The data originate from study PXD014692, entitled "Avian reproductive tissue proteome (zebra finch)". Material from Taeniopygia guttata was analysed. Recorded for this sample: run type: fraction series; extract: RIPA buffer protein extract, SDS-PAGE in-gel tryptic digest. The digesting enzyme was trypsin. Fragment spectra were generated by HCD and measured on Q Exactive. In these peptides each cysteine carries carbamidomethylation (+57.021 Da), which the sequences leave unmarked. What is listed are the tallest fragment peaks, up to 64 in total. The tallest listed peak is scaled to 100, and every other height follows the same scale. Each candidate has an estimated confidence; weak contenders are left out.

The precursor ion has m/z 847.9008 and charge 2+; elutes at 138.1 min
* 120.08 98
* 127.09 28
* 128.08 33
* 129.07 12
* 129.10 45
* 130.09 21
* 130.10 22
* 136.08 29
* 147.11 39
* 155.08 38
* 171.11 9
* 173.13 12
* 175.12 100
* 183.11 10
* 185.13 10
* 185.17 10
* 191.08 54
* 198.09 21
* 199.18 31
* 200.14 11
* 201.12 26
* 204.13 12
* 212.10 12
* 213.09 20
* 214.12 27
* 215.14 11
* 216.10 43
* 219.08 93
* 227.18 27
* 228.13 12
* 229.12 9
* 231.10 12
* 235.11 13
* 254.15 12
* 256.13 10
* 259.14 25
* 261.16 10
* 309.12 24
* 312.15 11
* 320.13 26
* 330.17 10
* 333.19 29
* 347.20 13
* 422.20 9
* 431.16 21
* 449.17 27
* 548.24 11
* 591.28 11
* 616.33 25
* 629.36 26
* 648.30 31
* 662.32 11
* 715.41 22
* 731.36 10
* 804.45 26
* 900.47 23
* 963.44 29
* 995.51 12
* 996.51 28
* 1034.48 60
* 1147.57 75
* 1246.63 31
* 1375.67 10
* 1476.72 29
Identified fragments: 147.11 y1 +K, 333.19 y2 +W, 591.28 y4 +EE, 648.30 y5 +G, 963.44 y8 +DSL, 1034.48 y9 +A, 1147.57 y10 +L, 1246.63 y11 +V, 1375.67 y12 +E, 1476.72 y13 +T, 219.08 b2 +M[+15.9949]A, 320.13 b3 +T, 449.17 b4 +E, 548.24 b5 +V, 129.10 y1-H2O, 130.09 y1-NH3, 155.08 b2-CH4SO, 256.13 b3-CH4SO, 431.16 b4-H2O, 191.08 a2
Assignment: M[+15.9949]ATEVLADSLGEEWK
P(correct): 99%
Calculated mass: 1693.7869 Da | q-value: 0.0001 | Source protein: 40S ribosomal protein S6 (RPS6, A0A674GS41) | Residues: 32-46 | Residues the ladder does not order: M1-A2, D8-L10